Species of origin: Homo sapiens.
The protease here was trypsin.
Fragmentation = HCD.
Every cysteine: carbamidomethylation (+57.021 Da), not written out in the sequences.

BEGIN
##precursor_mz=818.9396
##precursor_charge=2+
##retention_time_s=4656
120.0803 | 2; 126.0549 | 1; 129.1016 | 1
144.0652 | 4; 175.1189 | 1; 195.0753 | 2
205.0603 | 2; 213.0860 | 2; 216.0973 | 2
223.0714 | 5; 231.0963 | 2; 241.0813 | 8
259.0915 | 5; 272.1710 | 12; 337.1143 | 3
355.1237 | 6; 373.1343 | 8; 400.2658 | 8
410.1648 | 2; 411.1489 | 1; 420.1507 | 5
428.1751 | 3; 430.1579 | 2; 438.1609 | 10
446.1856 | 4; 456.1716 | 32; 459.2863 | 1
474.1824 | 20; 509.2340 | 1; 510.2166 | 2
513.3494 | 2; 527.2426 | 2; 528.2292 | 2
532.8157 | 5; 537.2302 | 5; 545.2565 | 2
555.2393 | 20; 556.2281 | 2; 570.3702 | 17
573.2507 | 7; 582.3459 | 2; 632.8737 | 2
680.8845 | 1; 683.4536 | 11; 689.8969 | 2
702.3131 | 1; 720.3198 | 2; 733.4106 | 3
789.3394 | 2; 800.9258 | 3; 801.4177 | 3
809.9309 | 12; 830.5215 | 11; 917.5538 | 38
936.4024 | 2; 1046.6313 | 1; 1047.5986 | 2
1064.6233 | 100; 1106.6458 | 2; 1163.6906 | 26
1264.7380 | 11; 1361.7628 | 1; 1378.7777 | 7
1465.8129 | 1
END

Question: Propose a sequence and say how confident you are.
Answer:
- [+42.0106]-ESNTVFSFLGLKPR [very high]

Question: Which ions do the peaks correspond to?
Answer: imm. F at 120.0803; a1 at 144.0652; y1 at 175.1189; internal NT at 216.0973; a2 at 231.0963; b2-18 at 241.0813; b2 at 259.0915; y2 at 272.1710; b3-18 at 355.1237; b3 at 373.1343; y3 at 400.2658; a4 at 446.1856; b4-18 at 456.1716; b4 at 474.1824; y4 at 513.3494; y9^2+ at 532.8157; a5 at 545.2565; b5-18 at 555.2393; b5-17 at 556.2281; y5 at 570.3702; b5 at 573.2507; y10^2+ at 582.3459; y11^2+ at 632.8737; y12-18^2+ at 680.8845; y6 at 683.4536; y12^2+ at 689.8969; b6-18 at 702.3131; b6 at 720.3198; y13^2+ at 733.4106; b7-18 at 789.3394; precursor-18^2+ at 809.9309; y7 at 830.5215; y8 at 917.5538; b8-18 at 936.4024; y9-17 at 1047.5986; y9 at 1064.6233; y10 at 1163.6906; y11 at 1264.7380; y12-17 at 1361.7628; y12 at 1378.7777; y13 at 1465.8129

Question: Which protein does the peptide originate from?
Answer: SH3 domain-binding glutamic acid-rich-like protein 2 (SH3BGRL2, Q9UJC5), residues 87 to 100.

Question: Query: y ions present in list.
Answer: y1, y2, y3, y4, y5, y6, y7, y8, y9, y10, y11, y12 and y13.

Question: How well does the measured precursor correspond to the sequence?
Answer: Computed m/z 818.9383, giving +1.6 ppm error.